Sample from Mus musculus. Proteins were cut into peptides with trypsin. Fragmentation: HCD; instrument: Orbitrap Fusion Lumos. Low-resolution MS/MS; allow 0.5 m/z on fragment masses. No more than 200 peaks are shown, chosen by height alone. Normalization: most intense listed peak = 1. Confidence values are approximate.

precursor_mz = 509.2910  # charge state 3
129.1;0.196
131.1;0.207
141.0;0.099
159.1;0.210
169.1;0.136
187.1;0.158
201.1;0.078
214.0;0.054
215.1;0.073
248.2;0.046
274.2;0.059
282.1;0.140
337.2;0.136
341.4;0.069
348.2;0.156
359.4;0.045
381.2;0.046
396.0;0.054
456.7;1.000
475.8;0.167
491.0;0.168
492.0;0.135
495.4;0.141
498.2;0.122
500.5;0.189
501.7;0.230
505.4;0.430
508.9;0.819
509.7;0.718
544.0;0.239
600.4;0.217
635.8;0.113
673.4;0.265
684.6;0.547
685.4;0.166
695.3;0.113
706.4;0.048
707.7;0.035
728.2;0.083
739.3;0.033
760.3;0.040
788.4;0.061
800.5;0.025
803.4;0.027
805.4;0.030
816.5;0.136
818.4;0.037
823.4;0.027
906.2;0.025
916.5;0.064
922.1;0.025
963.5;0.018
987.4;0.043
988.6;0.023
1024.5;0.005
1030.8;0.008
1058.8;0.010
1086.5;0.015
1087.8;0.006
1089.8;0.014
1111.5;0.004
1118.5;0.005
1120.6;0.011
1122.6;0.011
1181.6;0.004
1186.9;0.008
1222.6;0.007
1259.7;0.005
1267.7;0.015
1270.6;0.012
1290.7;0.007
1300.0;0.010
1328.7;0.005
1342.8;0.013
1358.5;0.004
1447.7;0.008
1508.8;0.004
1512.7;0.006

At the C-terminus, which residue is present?
It is lysine (K).

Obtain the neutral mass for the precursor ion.
By the relation M = (m/z − 1.00728) × 3, M is 1524.851 Da.

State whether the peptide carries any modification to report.
No, none to report.

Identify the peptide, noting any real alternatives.
ASPALVAKDPGTVATK [secure]

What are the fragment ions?
129.1 -> y1-H2O | 131.1 -> a2 | 141.0 -> b2-H2O | 159.1 -> b2 | 248.2 -> y2 | 337.2 -> y7++ | 456.7 -> y14+++ | 475.8 -> b10++ | 495.4 -> b11-H2O++ | 544.0 -> y11++ | 600.4 -> y12++ | 635.8 -> y13++ | 673.4 -> y7 | 684.6 -> y14++ | 728.2 -> y15++ | 788.4 -> y8 | 916.5 -> y9 | 987.4 -> y10 | 988.6 -> y10 13C

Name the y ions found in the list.
y2, y7, y8, y9, y10, y11, y12, y13, y14 and y15.

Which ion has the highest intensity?
The m/z 456.7 peak is y14+++, meaning the last 14 residues (PALVAKDPGTVATK), charge 3+.

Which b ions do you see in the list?
b2 and b10.

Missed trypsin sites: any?
Cleavage did not occur after K8; the total is 1.